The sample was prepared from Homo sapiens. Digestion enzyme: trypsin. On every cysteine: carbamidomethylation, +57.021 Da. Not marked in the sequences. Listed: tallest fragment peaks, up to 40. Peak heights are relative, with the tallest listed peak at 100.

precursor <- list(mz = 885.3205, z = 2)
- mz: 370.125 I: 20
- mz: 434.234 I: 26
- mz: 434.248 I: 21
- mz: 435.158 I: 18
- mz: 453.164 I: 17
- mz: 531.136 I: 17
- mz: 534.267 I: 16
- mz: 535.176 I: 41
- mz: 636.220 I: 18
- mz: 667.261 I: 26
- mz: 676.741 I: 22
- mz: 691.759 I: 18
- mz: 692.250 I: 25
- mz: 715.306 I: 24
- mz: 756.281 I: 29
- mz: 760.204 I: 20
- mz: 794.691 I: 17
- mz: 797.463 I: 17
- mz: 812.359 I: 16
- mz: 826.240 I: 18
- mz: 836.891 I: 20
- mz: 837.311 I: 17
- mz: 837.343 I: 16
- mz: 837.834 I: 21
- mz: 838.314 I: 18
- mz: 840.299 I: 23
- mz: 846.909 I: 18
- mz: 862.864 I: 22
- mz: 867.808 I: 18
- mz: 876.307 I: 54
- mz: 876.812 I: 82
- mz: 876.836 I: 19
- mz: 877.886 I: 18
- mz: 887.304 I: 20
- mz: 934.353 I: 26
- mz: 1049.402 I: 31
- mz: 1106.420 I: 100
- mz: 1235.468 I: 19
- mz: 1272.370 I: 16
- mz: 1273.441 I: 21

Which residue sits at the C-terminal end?
That is lysine (K).

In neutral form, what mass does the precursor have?
By the relation M = (m/z − 1.00728) × 2, M is 1768.626 Da.

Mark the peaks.
mz,ion
370.125,b3-H2O
434.234,y3
535.176,b4
691.759,y10++
756.281,y11++
876.307,prec-H2O++
876.812,prec-NH3++
934.353,y6
1049.402,y7
1106.420,y8
1235.468,y9

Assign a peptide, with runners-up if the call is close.
EEEM[+15.9949]EGDY[+79.9663]QETWK
Confidence: high, 98%
Next best: -

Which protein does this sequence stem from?
Elongin-A (ELOA, Q14241), residues 105 to 117.

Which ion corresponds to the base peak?
m/z 1106.420 is assigned as y8, that is, the last 8 residues (GDYQETWK), charge 1+.

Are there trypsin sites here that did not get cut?
No, none.